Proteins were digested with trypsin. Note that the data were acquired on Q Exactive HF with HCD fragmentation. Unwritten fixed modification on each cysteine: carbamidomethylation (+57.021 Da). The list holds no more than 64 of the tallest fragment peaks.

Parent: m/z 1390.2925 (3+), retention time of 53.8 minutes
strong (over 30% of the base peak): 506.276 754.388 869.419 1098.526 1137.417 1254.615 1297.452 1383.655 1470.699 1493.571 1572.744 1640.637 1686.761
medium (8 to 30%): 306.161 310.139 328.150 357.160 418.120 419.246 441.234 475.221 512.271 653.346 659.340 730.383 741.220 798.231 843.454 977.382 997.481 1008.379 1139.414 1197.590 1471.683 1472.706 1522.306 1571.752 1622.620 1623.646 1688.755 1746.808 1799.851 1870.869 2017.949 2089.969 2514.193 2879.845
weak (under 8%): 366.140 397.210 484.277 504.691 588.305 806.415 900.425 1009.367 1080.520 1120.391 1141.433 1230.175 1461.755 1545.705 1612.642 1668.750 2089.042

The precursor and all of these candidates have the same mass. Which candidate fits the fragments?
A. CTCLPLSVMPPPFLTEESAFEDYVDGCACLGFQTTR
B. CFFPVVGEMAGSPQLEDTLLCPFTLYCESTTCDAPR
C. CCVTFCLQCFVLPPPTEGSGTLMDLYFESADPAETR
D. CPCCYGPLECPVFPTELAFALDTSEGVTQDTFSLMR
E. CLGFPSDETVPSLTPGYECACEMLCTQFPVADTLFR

The answer is D, CPCCYGPLECPVFPTELAFALDTSEGVTQDTFSLMR. Compare the matched b and y ions: 0 for A, 0 for B, 1 for C, 26 for D and 0 for E.

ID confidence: 0.99
Fragment matches: 306.161: y2 | 310.139: internal PTE-H2O | 328.150: internal PTE | 357.160: internal CPV | 397.210: internal GPLE | 418.120: b3 | 419.246: y3 | 441.234: internal PTEL | 475.221: internal FPTE | 506.276: y4 | 512.271: internal PTELA | 653.346: y5 | 659.340: internal PTELAF | 741.220: b5 | 754.388: y6 | 798.231: b6 | 869.419: y7 | 900.425: y16²⁺ | 997.481: y8 | 1008.379: b8 | 1080.520: y9-H2O | 1098.526: y9 | 1137.417: b9 | 1197.590: y10 | 1254.615: y11 | 1297.452: b10 | 1383.655: y12 | 1470.699: y13 | 1493.571: b12 | 1571.752: y14 | 1572.744: y28-NH3²⁺ | 1612.642: a13 | 1622.620: b13-H2O | 1640.637: b13 | 1668.750: y15-H2O | 1686.761: y15 | 1799.851: y16 | 1870.869: y17 | 2017.949: y18